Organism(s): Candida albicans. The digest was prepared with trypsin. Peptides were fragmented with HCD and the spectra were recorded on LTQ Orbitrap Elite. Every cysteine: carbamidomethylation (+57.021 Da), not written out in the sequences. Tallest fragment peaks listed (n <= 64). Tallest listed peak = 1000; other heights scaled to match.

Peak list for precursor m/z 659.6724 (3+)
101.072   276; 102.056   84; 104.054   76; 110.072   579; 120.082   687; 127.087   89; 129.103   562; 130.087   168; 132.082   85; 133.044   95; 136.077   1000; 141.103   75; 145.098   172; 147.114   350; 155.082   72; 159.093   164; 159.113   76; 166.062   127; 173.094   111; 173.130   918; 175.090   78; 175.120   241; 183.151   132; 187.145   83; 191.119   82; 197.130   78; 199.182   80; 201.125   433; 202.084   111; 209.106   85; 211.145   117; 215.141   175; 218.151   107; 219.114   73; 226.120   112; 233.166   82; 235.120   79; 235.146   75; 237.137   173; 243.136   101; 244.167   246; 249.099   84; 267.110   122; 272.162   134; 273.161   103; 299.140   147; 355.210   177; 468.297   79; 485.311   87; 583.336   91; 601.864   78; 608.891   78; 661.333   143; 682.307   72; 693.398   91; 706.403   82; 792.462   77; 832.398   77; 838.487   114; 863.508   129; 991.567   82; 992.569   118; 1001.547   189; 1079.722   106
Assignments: imm M at 104.05, imm H at 110.07, y1-H2O at 129.10, y1-NH3 at 130.09, imm C(cam) at 133.04, imm Y at 136.08, y1 at 147.11, a2 at 173.13, b2 at 201.13, internal SN at 202.08, internal HA at 209.11, y2 at 218.15, a3 at 244.17, b3 at 272.16, y3 at 355.21, y4 at 468.30, y8 at 838.49, y9 at 1001.55
Top candidate: TVAMLCSNVYDAALIHAK (confidence 0.90)
Calculated mass: 1975.9860 Da; Mass error: +4.8 ppm; Taxon: Candida albicans; Peptide ends: one end was not made by the enzyme; Stretches of unproven order: T1-V2, M4-V9, D11-L14